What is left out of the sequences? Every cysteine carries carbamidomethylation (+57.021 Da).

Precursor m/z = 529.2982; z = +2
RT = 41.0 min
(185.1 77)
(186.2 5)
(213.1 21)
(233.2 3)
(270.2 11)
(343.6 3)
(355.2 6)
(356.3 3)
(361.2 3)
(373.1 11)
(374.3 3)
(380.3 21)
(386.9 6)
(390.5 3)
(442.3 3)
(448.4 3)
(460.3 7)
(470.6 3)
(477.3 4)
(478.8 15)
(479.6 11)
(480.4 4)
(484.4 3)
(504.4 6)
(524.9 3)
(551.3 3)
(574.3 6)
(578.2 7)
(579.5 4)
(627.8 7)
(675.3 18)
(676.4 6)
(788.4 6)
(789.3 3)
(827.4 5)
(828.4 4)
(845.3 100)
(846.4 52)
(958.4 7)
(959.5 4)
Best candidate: VIGLTNSPEK
Confidence: 0.99
Modified residues: none; Molecular formula: C46H80N12O16; Precursor error: +0.3 ppm; Share of listed intensity explained: 73%; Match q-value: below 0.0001; Protein: Putative pyruvate, phosphate dikinase regulatory protein (HMPREF0389_00681, D6GPQ8); Protein positions: 191-200; Observed mass: 1056.582 Da
Matched peaks: 845.3 y8, 185.1 a2, 846.4 y8 iso1, 213.1 b2, 675.3 y6, 270.2 b3, 373.1 y3, 958.4 y9, 460.3 y4, 676.4 y6 iso1, 574.3 y5, 788.4 y7, 827.4 y8-H2O, 959.5 y9 iso1, 789.3 y7 iso1, 484.4 b5, 374.3 y3 iso1, 442.3 y4-H2O

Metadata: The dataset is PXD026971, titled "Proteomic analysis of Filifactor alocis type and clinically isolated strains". Taxon: Filifactor alocis. Sample conditions: material: cells; medium: fastidious anaerobe agar; time: 3 days; extract: tryptic digest (PreOmics iST). The sample was digested using trypsin. Measured on Orbitrap Fusion (HCD). MS2 resolution: low (0.5 m/z tolerance).